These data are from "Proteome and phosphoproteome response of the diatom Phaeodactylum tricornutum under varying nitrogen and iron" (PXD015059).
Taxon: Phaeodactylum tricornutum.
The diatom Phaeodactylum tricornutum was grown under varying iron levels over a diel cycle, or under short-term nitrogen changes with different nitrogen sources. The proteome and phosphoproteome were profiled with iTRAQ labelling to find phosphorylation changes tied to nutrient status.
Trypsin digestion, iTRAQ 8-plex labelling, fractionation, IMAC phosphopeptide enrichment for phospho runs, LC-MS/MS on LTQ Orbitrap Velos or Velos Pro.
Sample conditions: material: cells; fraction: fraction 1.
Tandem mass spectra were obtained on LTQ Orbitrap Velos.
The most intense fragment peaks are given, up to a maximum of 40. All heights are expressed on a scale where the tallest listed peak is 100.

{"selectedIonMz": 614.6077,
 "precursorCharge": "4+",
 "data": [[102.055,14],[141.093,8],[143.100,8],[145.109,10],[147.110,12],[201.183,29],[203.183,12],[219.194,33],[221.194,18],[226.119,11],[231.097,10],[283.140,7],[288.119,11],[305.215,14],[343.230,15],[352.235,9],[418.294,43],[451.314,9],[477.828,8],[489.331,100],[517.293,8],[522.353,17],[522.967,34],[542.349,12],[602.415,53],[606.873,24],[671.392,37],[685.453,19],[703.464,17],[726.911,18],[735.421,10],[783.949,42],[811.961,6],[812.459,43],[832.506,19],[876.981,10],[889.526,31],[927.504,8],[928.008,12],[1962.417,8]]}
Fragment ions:
522.35  y2
477.83  y3++
542.35  y4++
606.87  y5++
671.39  y6++
735.42  y7++
783.95  y8++
522.97  y8+++
812.46  y9++
876.98  y10++
927.50  y11++
418.29  b1
489.33  b2
602.42  b3
703.46  b4
832.51  b5
889.53  b6
726.91  y7-NH3++
685.45  b4-H2O
226.12  internal-PQ
231.10  internal-TE
283.14  internal-GPQ
288.12  internal-TEG
102.06  imm E
305.22  tag ion
928.01  y11++ isotope
Call: (itraq8)-IAITEGPQEEEK(itraq8)K(itraq8)A (99%)
Molecular formula: C87[13C]21H183N26[15N]3O34 | Bond coverage: 12 of 13